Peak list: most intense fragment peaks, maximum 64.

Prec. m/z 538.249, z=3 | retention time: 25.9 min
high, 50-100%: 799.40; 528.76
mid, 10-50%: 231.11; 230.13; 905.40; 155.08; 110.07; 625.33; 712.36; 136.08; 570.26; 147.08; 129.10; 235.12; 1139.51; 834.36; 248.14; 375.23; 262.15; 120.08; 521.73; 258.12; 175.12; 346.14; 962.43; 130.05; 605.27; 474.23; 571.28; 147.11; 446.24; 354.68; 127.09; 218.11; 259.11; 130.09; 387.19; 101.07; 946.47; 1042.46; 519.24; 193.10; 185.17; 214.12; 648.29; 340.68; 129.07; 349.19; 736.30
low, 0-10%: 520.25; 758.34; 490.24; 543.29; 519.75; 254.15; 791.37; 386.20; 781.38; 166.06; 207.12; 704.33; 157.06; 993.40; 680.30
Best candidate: PGVGYPHAWEDQEK
Certainty: 99%
Calculated monoisotopic mass: 1611.7318 Da
Backbone bonds with an ion: 11 of 13
Order not shown by the fragments: G4-Y5, Q12-E13
Labelled peaks:
147.11	y1
519.24	y4
648.29	y5
834.36	y6
905.40	y7
1042.46	y8
521.73	y8²⁺
1139.51	y9
570.26	y9²⁺
680.30	y11²⁺
758.34	y13²⁺
155.08	b2
254.15	b3
474.23	b5
354.68	b7²⁺
605.27	b11²⁺
129.10	y1-H2O
130.09	y1-NH3
386.20	y3-H2O
387.19	y3-NH3
127.09	a2
446.24	a5
214.12	GVG internal
736.30	PHAWED internal
101.07	imm(Q)
110.07	imm(H)
136.08	imm(Y)

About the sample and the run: Digested with trypsin. Instrument for these spectra: Q Exactive.